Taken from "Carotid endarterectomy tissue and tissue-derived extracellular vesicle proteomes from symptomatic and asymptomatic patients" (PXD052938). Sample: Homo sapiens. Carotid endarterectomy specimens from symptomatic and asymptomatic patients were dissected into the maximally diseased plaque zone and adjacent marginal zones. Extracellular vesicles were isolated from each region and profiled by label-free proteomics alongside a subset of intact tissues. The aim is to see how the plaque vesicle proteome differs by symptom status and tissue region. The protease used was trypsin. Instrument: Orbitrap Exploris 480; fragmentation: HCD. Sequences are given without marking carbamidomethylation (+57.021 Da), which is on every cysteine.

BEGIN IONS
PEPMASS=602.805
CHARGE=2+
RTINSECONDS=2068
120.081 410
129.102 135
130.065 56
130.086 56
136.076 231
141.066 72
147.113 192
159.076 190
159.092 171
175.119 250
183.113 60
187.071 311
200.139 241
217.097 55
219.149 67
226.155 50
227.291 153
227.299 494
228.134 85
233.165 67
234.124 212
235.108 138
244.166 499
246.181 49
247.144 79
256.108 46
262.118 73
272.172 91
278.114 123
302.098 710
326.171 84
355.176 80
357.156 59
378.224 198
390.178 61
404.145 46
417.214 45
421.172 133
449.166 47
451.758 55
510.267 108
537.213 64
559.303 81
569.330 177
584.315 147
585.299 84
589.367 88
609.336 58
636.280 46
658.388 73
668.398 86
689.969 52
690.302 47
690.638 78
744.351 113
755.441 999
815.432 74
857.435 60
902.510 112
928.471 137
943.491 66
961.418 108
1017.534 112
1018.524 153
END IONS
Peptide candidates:
#1 NFQM(ox)VPLDPK, 99%
Elemental formula: C54H85N13O16S | Calculated monoisotopic mass: 1203.5958 Da | Explained intensity: 25% | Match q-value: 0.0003 | Species: Homo sapiens | Precursor neutral mass: 1203.595 Da | Residues whose order the peaks leave open: N1-F2, P6-D8
Fragment ions:
| m/z | ion |
|---|---|
| 120.081 | imm F |
| 129.102 | y1-H2O |
| 130.086 | y1-NH3 |
| 147.113 | y1 |
| 226.155 | y2-H2O |
| 234.124 | a2 |
| 244.166 | y2 |
| 262.118 | b2 |
| 326.171 | int PLD |
| 390.178 | b3 |
| 537.213 | b4 |
| 569.330 | y5 |
| 636.280 | b5 |
| 668.398 | y6 |
| 815.432 | y7 |
| 943.491 | y8 |